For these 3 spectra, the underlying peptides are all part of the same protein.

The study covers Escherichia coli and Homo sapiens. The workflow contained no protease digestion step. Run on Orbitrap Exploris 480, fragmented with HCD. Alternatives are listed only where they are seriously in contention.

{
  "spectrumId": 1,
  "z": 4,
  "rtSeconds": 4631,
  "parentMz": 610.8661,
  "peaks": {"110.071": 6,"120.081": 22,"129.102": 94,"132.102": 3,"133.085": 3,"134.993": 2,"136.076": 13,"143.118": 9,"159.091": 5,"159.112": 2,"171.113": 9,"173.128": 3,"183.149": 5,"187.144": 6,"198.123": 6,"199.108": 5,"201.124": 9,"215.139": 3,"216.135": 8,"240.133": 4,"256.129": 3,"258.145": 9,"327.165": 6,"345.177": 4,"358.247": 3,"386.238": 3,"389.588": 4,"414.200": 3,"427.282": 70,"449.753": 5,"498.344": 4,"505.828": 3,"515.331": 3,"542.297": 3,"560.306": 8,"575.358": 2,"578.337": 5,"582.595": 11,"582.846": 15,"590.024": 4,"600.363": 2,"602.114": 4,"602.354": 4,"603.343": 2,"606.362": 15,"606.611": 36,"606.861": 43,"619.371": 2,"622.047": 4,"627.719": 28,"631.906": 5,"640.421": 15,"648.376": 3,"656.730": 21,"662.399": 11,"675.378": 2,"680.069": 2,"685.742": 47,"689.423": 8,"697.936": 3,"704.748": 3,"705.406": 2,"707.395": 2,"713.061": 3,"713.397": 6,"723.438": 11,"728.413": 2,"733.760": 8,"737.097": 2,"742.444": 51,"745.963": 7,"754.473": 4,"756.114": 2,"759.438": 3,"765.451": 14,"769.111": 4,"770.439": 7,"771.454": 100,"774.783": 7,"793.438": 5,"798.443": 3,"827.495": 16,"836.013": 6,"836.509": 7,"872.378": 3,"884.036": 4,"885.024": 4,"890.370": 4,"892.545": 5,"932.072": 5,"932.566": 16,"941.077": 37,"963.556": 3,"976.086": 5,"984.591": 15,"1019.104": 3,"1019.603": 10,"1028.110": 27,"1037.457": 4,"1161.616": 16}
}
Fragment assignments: y1 +L 132.102, y4 +PRL 498.344, y9^2+ 505.828, y10^3+ +R 389.588, y11^2+ +L 640.421, y11^3+ 427.282, y12^2+ +D 697.936, y13^2+ +I 754.473, y14^2+ +Y 836.013, y15^2+ +I 892.545, y16^2+ +P 941.077, y16^3+ 627.719, y17^2+ +S 984.591, y17^3+ 656.730, y18^2+ +S 1028.110, y18^3+ 685.742, y19^3+ +L 723.438, y20^3+ +G 742.444, y21^3+ +S 771.454, b2 +KS 216.135, b4 +GL 386.238, b6 +SS 560.306, b8 +PI 770.439, b11 +YID 1161.616, b18^3+ 648.376, y11-NH3^2+ 631.906, y12-NH3^2+ 689.423, y13-NH3^2+ 745.963, y14-NH3^2+ 827.495, y15-NH3^2+ 884.036, y16-H2O^2+ 932.072, y16-NH3^2+ 932.566, y17-NH3^2+ 976.086, y18-H2O^2+ 1019.104, y18-NH3^2+ 1019.603, b2-H2O 198.123, b2-NH3 199.108, b3-NH3 256.129, b6-H2O 542.297, b13-NH3^2+ 707.395, a4 358.247, parent-H2O^4+ 606.362, parent-NH3^4+ 606.611, internal-GL-CO 143.118, internal-GL 171.113, internal-LS-CO 173.128, internal-LS 201.124, internal-SGL-H2O 240.133, internal-SGL 258.145, internal-SGLS 345.177, Y immonium 136.076, parent-NH3^4+ iso1 606.861, y14^2+ iso1 836.509
ID: KSGLSSPIYIDLRGIVSRPRLL
Reliability: 99%

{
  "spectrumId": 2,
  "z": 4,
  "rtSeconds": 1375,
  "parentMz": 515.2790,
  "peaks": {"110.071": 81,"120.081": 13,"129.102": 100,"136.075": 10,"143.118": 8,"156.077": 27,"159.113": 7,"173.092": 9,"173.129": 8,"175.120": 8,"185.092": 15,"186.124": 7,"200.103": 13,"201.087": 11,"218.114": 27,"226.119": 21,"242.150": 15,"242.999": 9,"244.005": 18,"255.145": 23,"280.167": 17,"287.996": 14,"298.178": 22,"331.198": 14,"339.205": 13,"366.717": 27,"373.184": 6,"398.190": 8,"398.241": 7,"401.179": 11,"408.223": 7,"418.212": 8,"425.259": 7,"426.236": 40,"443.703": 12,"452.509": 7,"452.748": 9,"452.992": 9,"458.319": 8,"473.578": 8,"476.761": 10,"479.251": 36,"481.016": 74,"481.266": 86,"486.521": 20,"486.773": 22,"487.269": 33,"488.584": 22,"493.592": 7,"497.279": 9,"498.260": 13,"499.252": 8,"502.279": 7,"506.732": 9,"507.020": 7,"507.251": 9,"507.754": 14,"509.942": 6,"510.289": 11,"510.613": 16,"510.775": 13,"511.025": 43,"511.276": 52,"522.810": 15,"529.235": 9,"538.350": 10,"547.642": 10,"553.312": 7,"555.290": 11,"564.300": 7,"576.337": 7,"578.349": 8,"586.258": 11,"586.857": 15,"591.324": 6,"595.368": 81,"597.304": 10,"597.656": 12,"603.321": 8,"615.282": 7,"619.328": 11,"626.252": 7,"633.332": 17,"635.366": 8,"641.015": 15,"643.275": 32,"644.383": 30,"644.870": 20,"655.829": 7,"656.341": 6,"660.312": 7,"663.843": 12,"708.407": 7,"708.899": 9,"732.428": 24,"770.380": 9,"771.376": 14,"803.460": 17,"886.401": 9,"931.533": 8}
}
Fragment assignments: y1 +H 156.077, y3 +RL 425.259, y4 +I 538.350, y5 +G 595.368, y6 +H 732.428, y6^2+ 366.717, y7 +A 803.460, y8 +Q 931.533, y9^2+ +L 522.810, y10^2+ +K 586.857, y12^2+ +KD 708.407, y15^3+ +QGG 553.312, y17^4+ +RE 486.521, b3 +DRE 401.179, b4 +Q 529.235, b5 +G 586.258, b6 +G 643.275, b7 +K 771.376, b8 +D 886.401, b8^2+ 443.703, b9^2+ +K 507.754, b10^2+ +L 564.300, b12^2+ +QA 663.843, b13^3+ +H 488.584, y5-NH3 578.349, y11-H2O^2+ 635.366, b6-NH3 626.252, b10-H2O^2+ 555.290, b11-H2O^2+ 619.328, a3 373.184, a6 615.282, parent-H2O^4+ 510.775, parent-NH3^4+ 511.025, H immonium 110.071, y17^4+ iso1 486.773, parent-NH3^4+ iso1 511.276
ID: DREQGGKDKLQAHGIRLH
Reliability: 99%

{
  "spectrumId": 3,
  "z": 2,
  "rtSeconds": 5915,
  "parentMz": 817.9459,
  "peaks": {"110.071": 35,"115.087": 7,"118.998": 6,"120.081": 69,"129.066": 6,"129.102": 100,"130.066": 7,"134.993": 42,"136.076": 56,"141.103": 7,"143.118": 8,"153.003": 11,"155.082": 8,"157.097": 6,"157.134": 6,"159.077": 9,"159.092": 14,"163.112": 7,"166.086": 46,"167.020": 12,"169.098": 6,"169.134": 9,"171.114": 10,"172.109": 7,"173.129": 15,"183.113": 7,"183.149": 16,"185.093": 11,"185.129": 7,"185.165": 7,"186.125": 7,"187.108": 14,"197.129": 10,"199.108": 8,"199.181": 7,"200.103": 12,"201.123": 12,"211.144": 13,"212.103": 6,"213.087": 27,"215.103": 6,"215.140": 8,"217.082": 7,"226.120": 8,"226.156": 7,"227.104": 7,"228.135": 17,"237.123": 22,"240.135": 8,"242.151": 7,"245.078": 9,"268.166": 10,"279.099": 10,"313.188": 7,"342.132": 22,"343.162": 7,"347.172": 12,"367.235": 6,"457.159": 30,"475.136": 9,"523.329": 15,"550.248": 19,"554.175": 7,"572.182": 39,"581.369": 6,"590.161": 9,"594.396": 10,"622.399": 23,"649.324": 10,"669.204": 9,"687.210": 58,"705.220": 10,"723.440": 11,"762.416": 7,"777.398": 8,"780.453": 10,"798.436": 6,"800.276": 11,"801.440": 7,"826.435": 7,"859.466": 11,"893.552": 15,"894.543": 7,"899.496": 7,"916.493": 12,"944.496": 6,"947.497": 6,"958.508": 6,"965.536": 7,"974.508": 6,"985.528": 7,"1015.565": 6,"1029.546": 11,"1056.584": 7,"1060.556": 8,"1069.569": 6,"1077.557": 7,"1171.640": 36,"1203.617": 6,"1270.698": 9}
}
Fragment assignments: y1 +F 166.086, y2 +A 237.123, b4 313.188, b6 +PL 523.329, b7 +V 622.399, b8 +T 723.440, b9 +G 780.453, b10 +L 893.552, b12 +YD 1171.640, b13 +V 1270.698, y3-H2O 347.172, a2 115.087, a7 594.396, internal-ALG 242.151, internal-LGP 268.166, internal-DVQ 343.162, internal-GPLV 367.235, internal-PLVTGL 581.369, F immonium 120.081, Y immonium 136.076
ID: AALGPLVTGLYDVQAF
Reliability: 99%

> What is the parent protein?
Uridine 5'-monophosphate synthase (UMPS, P11172, Homo sapiens).

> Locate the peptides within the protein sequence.
AALGPLVTGLYDVQAF (6-21), KSGLSSPIYIDLRGIVSRPRLL (29-50), DREQGGKDKLQAHGIRLH (154-171).

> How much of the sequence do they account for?
They cover 56 of 480 residues (12%).